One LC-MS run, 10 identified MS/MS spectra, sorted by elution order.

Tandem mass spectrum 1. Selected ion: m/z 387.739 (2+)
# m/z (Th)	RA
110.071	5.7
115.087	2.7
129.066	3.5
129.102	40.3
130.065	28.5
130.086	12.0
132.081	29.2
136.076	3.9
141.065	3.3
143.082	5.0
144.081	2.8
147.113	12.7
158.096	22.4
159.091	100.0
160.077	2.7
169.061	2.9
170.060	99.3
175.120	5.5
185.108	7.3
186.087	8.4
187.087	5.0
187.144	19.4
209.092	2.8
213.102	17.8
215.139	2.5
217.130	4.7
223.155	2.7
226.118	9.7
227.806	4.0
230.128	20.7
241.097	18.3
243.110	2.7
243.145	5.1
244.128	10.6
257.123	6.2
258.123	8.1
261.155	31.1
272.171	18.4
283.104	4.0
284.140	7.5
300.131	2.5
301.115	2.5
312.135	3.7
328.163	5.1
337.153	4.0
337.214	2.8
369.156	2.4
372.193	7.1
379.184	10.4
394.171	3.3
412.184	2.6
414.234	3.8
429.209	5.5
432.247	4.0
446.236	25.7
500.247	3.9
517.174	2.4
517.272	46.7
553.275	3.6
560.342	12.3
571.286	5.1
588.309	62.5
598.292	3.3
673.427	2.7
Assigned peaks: y1 +K 147.113; y4 +DAV 432.247; y5 +K 560.342; y6 +L 673.427; y6^2 337.214; b2 +TL 215.139; y1-18 129.102; y1-17 130.086; y4-18 414.234; a2 187.144
Peptide matches:
1. TLKDAVK, very likely

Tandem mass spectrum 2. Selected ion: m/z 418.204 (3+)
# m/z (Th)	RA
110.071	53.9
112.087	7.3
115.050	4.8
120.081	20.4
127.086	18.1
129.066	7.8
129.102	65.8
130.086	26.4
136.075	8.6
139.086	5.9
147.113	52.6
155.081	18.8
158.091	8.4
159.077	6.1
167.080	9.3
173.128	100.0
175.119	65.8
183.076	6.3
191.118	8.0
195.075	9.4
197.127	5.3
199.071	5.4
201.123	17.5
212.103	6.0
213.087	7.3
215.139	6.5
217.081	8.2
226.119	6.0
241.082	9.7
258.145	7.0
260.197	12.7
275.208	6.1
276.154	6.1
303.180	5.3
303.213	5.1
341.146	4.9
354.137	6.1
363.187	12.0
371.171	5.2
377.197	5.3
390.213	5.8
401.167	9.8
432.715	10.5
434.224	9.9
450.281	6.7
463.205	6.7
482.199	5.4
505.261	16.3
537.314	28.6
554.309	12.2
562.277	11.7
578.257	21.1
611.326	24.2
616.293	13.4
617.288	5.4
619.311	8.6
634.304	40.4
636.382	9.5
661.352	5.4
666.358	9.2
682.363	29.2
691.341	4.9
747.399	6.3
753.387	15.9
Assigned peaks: y1 +R 175.119; y2 +K 303.213; y3 +F 450.281; y4 +S 537.314; y5 +E 666.358; y6 +S 753.387; y6^2 377.197; y1-17 158.091; y7-17^2 432.715; b2-17 241.082; b4-18 354.137; b5-18 482.199; immonium R-17 112.087; immonium F 120.081
Peptide matches:
1. QEGGQSESFKR, very likely
Looks chimeric with: SLEAASEK (2+), giving y1 147.113; b2 201.123; y2 276.154; y3 363.187; y4 434.224; y5 505.261; y6 634.304

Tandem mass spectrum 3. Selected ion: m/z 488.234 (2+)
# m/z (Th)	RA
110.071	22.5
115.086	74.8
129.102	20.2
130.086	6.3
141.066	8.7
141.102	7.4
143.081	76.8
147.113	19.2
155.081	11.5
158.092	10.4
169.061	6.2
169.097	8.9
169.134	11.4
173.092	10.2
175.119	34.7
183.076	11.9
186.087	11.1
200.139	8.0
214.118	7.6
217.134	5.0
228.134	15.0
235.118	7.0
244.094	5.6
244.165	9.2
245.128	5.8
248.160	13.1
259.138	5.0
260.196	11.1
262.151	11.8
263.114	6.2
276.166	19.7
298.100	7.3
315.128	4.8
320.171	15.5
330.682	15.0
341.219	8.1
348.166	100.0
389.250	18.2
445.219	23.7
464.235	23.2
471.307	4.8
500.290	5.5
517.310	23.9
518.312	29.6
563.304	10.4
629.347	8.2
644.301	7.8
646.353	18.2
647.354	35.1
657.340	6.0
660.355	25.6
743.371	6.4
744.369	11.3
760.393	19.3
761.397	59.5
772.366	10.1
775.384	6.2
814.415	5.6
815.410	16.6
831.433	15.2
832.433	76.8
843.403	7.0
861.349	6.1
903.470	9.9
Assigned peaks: y1 +K 147.113; y2 +T 248.160; y4 +SE 464.235; y5 +V 563.304; y6 +P 660.355; y6^2 330.682; y7 +D 775.384; y1-18 129.102; y1-17 130.086; b2-18 183.076; b3-18 298.100; a2 173.092
Peptide matches:
1. EADPVSETK, very likely

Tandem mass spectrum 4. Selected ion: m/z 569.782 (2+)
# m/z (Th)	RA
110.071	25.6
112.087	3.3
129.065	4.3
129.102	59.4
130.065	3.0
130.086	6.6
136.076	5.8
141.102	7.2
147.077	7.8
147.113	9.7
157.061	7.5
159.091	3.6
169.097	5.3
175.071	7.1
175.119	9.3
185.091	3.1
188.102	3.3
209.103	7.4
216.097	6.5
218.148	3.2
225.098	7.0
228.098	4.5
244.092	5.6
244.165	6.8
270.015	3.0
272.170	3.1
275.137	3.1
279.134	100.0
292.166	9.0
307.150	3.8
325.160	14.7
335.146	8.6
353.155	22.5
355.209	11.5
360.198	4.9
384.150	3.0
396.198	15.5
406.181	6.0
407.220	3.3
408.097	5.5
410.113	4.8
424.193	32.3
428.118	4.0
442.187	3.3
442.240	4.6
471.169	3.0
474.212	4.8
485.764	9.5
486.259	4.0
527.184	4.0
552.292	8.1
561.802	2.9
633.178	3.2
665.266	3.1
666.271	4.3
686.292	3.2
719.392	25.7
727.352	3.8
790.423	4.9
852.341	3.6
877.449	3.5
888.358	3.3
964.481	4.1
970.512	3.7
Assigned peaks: y1 +K 147.113; y7 719.392; y7^2 360.198; y8 +A 790.423; y9 +S 877.449; y10 +S 964.481; b2 +SS 175.071; y1-18 129.102; y1-17 130.086; b2-18 157.061; b3-18 244.092; a2 147.077
Peptide matches:
1. SSSSAPSTSSIK, very likely

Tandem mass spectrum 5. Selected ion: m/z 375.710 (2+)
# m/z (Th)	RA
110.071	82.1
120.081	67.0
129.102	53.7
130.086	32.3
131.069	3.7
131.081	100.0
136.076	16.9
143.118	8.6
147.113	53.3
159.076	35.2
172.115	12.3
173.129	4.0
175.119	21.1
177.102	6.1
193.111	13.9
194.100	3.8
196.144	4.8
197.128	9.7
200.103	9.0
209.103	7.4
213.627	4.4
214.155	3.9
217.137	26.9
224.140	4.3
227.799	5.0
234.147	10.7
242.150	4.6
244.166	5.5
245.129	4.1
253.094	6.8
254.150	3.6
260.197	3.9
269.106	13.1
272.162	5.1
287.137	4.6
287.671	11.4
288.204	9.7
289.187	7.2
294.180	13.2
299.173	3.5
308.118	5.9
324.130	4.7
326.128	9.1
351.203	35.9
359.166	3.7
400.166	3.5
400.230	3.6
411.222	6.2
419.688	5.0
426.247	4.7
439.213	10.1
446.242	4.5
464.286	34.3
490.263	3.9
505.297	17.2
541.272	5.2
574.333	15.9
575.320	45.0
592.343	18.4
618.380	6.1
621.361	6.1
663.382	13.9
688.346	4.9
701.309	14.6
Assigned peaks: y1 +K 147.113; y2 +F 294.180; y3 +G 351.203; y4 +L 464.286; y5 +Q 592.343; y6 +A 663.382; b2 +SA 159.076; b3 +Q 287.137; y1-18 129.102; y1-17 130.086; y5-17 575.320; a2 131.081; internal AQ 200.103; internal QL-28 214.155; internal QL 242.150; internal QLG 299.173; internal QLGF 446.242; immonium F 120.081
Peptide matches:
1. SAQLGFK, near certain
Looks chimeric with: HMGLFDHAAK (3+), giving b2 269.106; y3 289.187; b3 326.128; y4 426.247; b4 439.213; y5 541.272; b6 701.309

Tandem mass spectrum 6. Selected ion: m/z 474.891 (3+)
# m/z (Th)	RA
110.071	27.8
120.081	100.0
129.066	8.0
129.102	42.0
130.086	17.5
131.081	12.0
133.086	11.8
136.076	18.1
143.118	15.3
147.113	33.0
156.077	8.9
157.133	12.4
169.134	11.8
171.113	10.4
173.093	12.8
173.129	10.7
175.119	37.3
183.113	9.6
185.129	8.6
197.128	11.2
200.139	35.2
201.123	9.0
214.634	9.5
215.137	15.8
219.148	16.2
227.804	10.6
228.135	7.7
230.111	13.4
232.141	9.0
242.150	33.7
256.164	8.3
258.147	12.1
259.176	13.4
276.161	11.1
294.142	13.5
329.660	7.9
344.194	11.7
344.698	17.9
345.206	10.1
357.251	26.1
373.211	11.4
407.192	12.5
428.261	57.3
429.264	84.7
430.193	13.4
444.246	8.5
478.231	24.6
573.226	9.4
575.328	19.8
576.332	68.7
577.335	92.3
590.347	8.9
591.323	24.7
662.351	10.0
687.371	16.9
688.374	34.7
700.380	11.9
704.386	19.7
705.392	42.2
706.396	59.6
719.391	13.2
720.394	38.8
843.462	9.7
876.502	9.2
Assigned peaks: y1 +K 147.113; y3 +ME 407.192; y4 +A 478.231; y5 +L 591.323; y6 +A 662.351; b2 +TQ 230.111; b4 +EA 430.193; y1-18 129.102; y1-17 130.086; y2-18 258.147
Peptide matches:
1. TQEAMEAALAMEK, very likely

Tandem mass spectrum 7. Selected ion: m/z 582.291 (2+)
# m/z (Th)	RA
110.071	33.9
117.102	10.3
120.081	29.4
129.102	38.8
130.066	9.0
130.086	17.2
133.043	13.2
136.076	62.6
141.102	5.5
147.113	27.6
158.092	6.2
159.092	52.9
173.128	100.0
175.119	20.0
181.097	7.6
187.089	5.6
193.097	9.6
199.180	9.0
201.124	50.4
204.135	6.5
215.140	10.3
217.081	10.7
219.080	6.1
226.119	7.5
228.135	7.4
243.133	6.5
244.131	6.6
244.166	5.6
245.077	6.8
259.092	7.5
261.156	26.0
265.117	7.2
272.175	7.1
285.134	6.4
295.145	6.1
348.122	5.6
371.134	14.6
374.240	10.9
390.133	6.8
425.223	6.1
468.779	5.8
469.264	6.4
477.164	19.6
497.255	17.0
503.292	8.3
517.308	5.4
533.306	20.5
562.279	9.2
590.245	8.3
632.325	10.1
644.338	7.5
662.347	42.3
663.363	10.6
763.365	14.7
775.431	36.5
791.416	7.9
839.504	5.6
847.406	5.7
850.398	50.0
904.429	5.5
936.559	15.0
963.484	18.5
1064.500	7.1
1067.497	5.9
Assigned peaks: y1 +R 175.119; y5 533.306; y6 +E 662.347; y7 +L 775.431; y1-17 158.092; y6-18 644.338; b3-18 371.134; immonium W 159.092
Peptide matches:
1. DSWLETSAVR, very likely
Looks chimeric with: VQEYC[+57.0215]YDNIHFMK (3+), giving y1 147.113; b2 228.135; y3 425.223; y4 562.279; y7 904.429; y8 1067.497

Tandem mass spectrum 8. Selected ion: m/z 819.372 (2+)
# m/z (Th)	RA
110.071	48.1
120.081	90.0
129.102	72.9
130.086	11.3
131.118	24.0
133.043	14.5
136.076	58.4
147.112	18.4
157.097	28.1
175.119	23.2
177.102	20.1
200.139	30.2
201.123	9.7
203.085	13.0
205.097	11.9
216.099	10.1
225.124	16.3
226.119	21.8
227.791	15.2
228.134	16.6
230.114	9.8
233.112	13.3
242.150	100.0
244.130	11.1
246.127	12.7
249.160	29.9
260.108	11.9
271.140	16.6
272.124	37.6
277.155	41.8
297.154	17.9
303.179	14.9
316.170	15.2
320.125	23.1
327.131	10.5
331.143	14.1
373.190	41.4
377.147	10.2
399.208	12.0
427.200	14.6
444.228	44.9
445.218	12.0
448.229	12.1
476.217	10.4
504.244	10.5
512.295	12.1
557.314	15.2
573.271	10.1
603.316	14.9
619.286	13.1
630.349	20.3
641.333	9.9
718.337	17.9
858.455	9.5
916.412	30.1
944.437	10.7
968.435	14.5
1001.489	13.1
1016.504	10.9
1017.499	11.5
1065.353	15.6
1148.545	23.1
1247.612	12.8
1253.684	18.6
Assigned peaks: y2 +VD 233.112; b2 +LQ 242.150; b3 +M 373.190; b4 +A 444.228; b5 +I 557.314; y3-18 272.124; b2-17 225.124; b4-17 427.200; internal MAI 316.170; internal GFD 320.125; internal QMA 331.143; internal GFDG 377.147; immonium F 120.081
Peptide matches:
1. LQMAIENTQGFDGVD, very likely

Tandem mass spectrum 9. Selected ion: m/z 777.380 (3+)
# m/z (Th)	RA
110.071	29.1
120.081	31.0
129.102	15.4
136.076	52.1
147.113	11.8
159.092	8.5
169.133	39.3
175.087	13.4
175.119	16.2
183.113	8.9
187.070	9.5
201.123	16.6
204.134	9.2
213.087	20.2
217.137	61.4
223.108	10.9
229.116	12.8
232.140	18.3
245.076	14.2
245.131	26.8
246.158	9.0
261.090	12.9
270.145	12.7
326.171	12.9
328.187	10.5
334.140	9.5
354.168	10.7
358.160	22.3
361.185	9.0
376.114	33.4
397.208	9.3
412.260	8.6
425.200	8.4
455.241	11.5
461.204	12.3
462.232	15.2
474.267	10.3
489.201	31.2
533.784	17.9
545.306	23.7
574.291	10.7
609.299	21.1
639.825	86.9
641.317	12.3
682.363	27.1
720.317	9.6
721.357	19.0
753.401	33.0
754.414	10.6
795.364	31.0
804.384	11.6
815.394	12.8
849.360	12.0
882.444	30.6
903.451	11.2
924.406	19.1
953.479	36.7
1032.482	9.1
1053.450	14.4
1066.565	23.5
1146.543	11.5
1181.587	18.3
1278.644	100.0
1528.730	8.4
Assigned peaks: y1 +R 175.119; y2 +G 232.140; y3 +E 361.185; y4 +L 474.267; y5 +A 545.306; y6 +H 682.363; y7 +A 753.401; y8 +E 882.444; y9 +A 953.479; y10 +L 1066.565; y10^2 533.784; y11 +D 1181.587; y12 +P 1278.644; y12^2 639.825; y13^2 +Y 721.357; y14 +S 1528.730; y15^2 +T 815.394; b2 +IM 245.131; b4 +ED 489.201; a2 217.137; a4 461.204; internal VT-18 183.113; internal EG 187.070; internal VT 201.123; internal PD 213.087; internal DL 229.116; internal ED 245.076; internal ME 261.090; internal PDL 326.171; internal DLV 328.187; internal EDL 358.160; internal PDLA 397.208; immonium H 110.071; immonium Y 136.076
Peptide matches:
1. IMEDLVTSYPDLAEAHALEGR, near certain

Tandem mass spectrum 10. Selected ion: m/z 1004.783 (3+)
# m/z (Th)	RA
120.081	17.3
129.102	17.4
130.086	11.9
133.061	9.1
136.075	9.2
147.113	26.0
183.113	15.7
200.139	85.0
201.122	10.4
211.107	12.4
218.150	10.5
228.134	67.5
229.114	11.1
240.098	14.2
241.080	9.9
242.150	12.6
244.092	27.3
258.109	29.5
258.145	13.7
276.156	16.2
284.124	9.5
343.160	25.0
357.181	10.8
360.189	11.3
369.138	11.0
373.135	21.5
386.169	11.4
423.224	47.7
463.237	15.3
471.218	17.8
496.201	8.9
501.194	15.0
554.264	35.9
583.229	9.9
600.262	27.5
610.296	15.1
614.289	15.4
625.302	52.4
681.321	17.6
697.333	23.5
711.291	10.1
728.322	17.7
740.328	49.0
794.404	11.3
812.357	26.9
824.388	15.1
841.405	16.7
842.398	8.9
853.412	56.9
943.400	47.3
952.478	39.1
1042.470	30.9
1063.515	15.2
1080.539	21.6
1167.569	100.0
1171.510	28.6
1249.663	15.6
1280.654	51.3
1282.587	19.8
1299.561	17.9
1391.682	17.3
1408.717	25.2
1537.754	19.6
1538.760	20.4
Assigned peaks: y1 +K 147.113; y2 +A 218.150; y4 +NM 463.237; y5 +F 610.296; y6 +S 697.333; y7 +D 812.357; y8 +M 943.400; y9 +V 1042.470; y10 +E 1171.510; y11 +Q 1299.561; b2 +LD 229.114; y1-18 129.102; y1-17 130.086; y2-18 200.139; b2-18 211.107; b7-17 681.321; b8-17 794.404; a2 201.122; internal ALG 242.150; internal GEEG 373.135; immonium F 120.081
Peptide matches:
1. LDLNGNALGEEGC[+57.0215]EQLQEVMDSFNMAK, very likely
Looks chimeric with: NLDQEQLSQVLDAMFEK (2+), giving b2 228.134; y2 276.156; b3 343.160; y3 423.224; b4 471.218; y4 554.264; b5 600.262; y5 625.302; b6 728.322; y6 740.328; b7 841.405; y7 853.412; y8 952.478; y9 1080.539; y10 1167.569; y11 1280.654; y12 1408.717; y13 1537.754

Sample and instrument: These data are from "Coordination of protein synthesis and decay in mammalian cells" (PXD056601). The biological source of the sample is Mus musculus. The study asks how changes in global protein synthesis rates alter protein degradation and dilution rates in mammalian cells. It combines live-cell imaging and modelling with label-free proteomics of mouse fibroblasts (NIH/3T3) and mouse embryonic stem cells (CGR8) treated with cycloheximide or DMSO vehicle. The protein sample was treated with trypsin for digestion. Spectra from Orbitrap Exploris 480, fragmentation method HCD.